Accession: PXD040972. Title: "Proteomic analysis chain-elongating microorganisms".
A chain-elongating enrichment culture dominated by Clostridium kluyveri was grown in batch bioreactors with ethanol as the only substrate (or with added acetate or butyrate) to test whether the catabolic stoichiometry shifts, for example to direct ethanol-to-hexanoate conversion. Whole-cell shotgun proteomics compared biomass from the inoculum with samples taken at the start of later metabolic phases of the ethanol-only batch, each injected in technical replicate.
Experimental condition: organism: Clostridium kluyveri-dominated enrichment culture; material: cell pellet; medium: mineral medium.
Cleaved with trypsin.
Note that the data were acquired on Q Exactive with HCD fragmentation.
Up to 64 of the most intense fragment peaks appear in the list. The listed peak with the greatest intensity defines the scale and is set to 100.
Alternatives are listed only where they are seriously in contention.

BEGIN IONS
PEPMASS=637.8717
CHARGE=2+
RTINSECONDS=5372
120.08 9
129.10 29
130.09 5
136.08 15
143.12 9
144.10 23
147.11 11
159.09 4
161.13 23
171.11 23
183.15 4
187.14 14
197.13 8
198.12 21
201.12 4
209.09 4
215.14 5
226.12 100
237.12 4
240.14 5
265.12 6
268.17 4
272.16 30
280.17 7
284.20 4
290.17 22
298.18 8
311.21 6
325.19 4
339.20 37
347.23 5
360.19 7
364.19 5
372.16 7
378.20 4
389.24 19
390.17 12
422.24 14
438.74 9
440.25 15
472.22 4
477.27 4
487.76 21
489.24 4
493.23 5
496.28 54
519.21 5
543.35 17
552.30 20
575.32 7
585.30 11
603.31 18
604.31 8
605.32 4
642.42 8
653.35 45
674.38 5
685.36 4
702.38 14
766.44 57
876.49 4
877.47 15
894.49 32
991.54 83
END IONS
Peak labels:
129.10 y1-H2O
130.09 y1-NH3
136.08 immonium Y
143.12 a2
147.11 y1
171.11 b2
187.14 int(IT-CO)
197.13 int(IT-H2O)
198.12 int(PQ-CO)
215.14 int(IT)
226.12 int(PQ)
237.12 int(TY-CO)
265.12 int(TY)
268.17 int(GIP)
272.16 y2-H2O
284.20 b3
290.17 y2
339.20 int(IPQ)
360.19 int(ITY-H2O)
364.19 int(TYV)
378.20 int(ITY)
389.24 y3
438.74 y7-H2O++
440.25 int(PQIT)
477.27 int(ITYV)
487.76 y8-NH3++
496.28 y8++
552.30 y4
603.31 int(PQITY)
653.35 y5
702.38 int(PQITYV)
766.44 y6
876.49 y7-H2O
877.47 y7-NH3
894.49 y7
991.54 y8
Best candidate: LGIPQITYVE[+14.0157]K
P(correct): 0.85
PTMs: methylation on E10
Elemental formula: C60H99N13O17
Theoretical neutral mass: 1273.7282 Da
Error: +0.5 ppm
Explained intensity: 78%
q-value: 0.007
Order not shown by the fragments: L1-G2